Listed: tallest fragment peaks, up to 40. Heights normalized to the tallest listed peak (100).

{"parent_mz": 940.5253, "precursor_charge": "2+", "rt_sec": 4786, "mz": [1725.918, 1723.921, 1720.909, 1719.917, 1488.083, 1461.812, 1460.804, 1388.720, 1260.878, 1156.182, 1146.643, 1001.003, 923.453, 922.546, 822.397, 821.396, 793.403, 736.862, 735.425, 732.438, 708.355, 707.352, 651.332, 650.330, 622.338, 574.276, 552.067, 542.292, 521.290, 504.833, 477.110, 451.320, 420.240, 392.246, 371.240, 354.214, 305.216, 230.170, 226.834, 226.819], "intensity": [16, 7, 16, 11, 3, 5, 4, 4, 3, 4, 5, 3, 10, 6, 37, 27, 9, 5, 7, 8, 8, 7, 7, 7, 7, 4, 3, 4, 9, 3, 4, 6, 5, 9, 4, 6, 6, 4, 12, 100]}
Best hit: [+304.2071]-DTTIVQADFTLPVR
Certainty: 0.90
PTMs: a TMTpro tag on the N-terminus; Theoretical neutral mass: 1879.0376 Da; Share of listed intensity explained: 17%; Bond coverage: 6 of 13; Protein match: HTTM domain-containing protein (Bd2874, Q6MJA7); Organism: Bdellovibrio bacteriovorus
Peaks accounted for: 392.25 [a1], 521.29 [b2], 732.44 [y6], 735.43 [b4], 622.34 [b3], 305.22 [cleaved tag], 354.21 [y3-NH3], 420.24 [b1], 1461.81 [y13+i], 1460.80 [y13], 371.24 [y3]

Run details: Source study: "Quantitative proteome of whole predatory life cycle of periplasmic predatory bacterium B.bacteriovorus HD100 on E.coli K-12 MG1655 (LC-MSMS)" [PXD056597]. Source species: Bdellovibrio bacteriovorus HD100. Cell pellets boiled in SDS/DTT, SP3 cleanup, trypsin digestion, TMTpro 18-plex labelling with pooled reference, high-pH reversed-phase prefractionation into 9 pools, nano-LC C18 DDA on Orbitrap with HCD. The sample: strain: HD100 and K-12 MG1655; material: cell pellet; genotype: wild type; medium: Ca/HEPES buffer. Proteins were proteolysed with trypsin. The instrument in this experiment was Orbitrap Fusion Lumos.